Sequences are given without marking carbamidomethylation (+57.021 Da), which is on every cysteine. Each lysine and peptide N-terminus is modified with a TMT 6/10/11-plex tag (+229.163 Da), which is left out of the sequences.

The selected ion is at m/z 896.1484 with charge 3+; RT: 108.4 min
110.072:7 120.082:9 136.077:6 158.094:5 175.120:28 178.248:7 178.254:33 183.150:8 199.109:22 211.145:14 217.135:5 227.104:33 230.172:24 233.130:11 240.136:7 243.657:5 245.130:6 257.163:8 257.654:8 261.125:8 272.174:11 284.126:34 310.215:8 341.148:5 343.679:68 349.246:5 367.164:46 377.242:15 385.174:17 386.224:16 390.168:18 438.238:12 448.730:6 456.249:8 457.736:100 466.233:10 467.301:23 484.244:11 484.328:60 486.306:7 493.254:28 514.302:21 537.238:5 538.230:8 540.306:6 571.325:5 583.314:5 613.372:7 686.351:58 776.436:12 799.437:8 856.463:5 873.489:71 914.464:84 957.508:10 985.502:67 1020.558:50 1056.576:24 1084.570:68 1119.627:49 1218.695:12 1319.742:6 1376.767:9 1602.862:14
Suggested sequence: FHGDIDAVPEGTVVFPYEPLVR - 99%
PTMs: only the fixed ones
Formula: C123[13C]4H189N28[15N]O35
Monoisotopic mass: 2685.4005 Da
Mass error: +8.5 ppm
Explained intensity: 87%
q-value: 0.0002
From protein: Nicotinate phosphoribosyltransferase (Dhaf_0797, B8FWX4)
Species: Desulfitobacterium hafniense
Neutral mass: 2685.423 Da
Order taken from the database: P9-E10, P19-V21
Labelled peaks:
- imm H, 110.072
- imm F, 120.082
- imm Y, 136.077
- y1-NH3+, 158.094
- y1+, 175.120
- int PL-CO, 183.150
- int PE-CO, 199.109
- int PL, 211.145
- int FP-CO, 217.135
- int PE, 227.104
- cleaved tag, 230.172
- int PY-CO, 233.130
- int FP, 245.130
- y2-NH3+, 257.163
- b2++, 257.654
- int PY, 261.125
- int PEG, 284.126
- int PLV, 310.215
- b4++, 343.679
- a1+, 349.246
- b1+, 377.242
- int PEGT, 385.174
- int PYE, 390.168
- b6-H2O++, 448.730
- b6++, 457.736
- y4-NH3+, 467.301
- b7-H2O++, 484.244
- y4+, 484.328
- a2+, 486.306
- b7++, 493.254
- b2+, 514.302
- int FPYE, 537.238
- b3+, 571.325
- int PEGTVV, 583.314
- y5+, 613.372
- b4+, 686.351
- y6+, 776.436
- b5+, 799.437
- y7-NH3+, 856.463
- y7+, 873.489
- b6+, 914.464
- a7+, 957.508
- b7+, 985.502
- y8+, 1020.558
- a8+, 1056.576
- b8+, 1084.570
- y9+, 1119.627
- y10+, 1218.695
- y11+, 1319.742
- y12+, 1376.767
- y14+, 1602.862

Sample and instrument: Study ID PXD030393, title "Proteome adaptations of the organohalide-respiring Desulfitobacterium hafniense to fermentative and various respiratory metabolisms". Species: Desulfitobacterium hafniense DCB-2. The sample: strain: DCB-2; material: cells; extract: OFF-Gel peptide fraction; fraction: 01. Peptides were produced with trypsin as the protease. The instrument in this experiment was Orbitrap Fusion Lumos; ions were fragmented by HCD.